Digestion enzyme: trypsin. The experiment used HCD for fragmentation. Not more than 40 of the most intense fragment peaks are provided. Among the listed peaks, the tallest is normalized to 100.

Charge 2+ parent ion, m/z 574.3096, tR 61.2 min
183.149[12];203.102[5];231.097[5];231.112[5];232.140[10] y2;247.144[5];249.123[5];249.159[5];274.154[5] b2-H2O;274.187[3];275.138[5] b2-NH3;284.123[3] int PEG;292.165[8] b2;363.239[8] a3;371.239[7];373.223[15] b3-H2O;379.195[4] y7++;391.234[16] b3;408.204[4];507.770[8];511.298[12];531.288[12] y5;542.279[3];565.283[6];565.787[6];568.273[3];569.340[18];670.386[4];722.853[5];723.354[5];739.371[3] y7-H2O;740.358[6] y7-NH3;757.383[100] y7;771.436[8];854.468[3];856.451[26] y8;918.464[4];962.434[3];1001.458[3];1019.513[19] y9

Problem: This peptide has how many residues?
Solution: Number of residues: 10.

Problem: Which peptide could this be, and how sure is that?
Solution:
#1 KYVPEGIEGR, 99%
Probably co-isolated: TEM[Oxidation]TTPLSPR (2+), giving b2 231.097, y5 569.340, y6 670.386, y7 771.436, y8 918.464